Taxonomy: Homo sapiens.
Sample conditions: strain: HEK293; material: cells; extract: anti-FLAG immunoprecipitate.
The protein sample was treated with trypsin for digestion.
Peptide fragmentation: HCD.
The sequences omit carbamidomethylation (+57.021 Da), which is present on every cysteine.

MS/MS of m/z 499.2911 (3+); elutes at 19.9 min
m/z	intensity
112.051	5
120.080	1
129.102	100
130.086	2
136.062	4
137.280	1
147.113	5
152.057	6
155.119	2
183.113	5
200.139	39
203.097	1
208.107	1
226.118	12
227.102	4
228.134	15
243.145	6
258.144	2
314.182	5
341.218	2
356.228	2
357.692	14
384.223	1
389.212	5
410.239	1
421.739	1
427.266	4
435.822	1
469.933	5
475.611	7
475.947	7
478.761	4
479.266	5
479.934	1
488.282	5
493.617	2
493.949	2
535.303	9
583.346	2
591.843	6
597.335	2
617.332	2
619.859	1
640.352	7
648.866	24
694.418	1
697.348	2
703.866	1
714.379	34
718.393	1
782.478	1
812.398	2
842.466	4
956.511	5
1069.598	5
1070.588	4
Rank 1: AKNILNKPEVNQK, secure, 99%
Calculated monoisotopic mass: 1494.8518 Da; Error: -0.2 ppm; Matched intensity: 86%; Cleavages seen: 10 of 12; Measured neutral mass: 1494.851 Da; Residues the ladder does not order: P8-E9, N11-Q12
Labelled peaks:
112.051	5	unknown
120.080	1	unknown
129.102	100	y1-H2O
130.086	2	y1-NH3
136.062	4	unknown
137.280	1	unknown
147.113	5	y1
152.057	6	unknown
155.119	2	unknown
183.113	5	b2-NH3
200.139	39	b2
203.097	1	unknown
208.107	1	unknown
226.118	12	unknown
227.102	4	int PE
228.134	15	int NI
243.145	6	int KN
258.144	2	y2-NH3
314.182	5	b3
341.218	2	int NIL
356.228	2	int KNI
357.692	14	y6²⁺
384.223	1	unknown
389.212	5	y3
410.239	1	b4-NH3
421.739	1	y7²⁺
427.266	4	b4
435.822	1	unknown
469.933	5	unknown
475.611	7	y12³⁺
475.947	7	y12³⁺ 13C
478.761	4	y8²⁺
479.266	5	y8²⁺ 13C
479.934	1	unknown
488.282	5	y4
493.617	2	prec-NH3³⁺
493.949	2	prec-NH3³⁺ 13C
535.303	9	y9²⁺
583.346	2	unknown
591.843	6	y10²⁺
597.335	2	unknown
617.332	2	unknown
619.859	1	unknown
640.352	7	y11-NH3²⁺
648.866	24	y11²⁺
694.418	1	unknown
697.348	2	y6-NH3
703.866	1	unknown
714.379	34	y6
718.393	1	unknown
782.478	1	b7
812.398	2	unknown
842.466	4	y7
956.511	5	y8
1069.598	5	y9
1070.588	4	unknown